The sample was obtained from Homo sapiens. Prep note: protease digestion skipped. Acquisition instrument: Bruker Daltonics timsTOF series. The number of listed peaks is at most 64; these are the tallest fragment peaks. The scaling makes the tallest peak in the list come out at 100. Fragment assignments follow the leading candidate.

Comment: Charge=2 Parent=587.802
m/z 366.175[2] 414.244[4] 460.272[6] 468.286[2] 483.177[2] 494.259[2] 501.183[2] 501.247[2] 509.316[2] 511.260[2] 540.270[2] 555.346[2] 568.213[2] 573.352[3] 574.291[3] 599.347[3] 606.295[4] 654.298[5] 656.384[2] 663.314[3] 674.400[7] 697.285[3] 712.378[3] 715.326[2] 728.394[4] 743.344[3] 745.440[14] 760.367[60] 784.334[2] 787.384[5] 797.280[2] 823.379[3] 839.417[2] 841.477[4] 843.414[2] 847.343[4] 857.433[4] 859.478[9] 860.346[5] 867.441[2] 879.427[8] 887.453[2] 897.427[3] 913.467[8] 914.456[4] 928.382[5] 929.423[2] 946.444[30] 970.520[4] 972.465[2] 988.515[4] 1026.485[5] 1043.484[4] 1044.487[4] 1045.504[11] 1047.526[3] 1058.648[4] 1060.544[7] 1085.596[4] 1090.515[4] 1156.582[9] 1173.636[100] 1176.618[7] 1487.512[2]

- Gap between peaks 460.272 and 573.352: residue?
  For a gap of 113.080, the match is leucine or isoleucine (L/I), with residue mass 113.084.

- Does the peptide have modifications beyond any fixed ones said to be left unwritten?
  Nope.

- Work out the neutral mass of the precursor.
  Applying (m/z − 1.00728) × 2 yields 1173.589 Da.

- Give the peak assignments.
  y4+ = 460.272; b5-H2O+ = 483.177; b5+ = 501.183; y5-H2O+ = 555.346; y5+ = 573.352; y6-H2O+ = 656.384; y6+ = 674.400; b7+ = 715.326; y7-NH3+ = 728.394; y7+ = 745.440; y8-H2O+ = 841.477; b8+ = 843.414; y8+ = 859.478; b9-NH3+ = 897.427; b9+ = 914.456; y9-H2O+ = 970.520; y9+ = 988.515; b10-NH3+ = 1026.485; b10+ = 1043.484; b10+ 13C = 1044.487

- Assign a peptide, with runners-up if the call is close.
  GEENATLKAEL
Reliability: 99%
Next best: none found

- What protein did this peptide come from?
  Nuclear factor interleukin-3-regulated protein (NFIL3, Q16649), residues 109 to 119.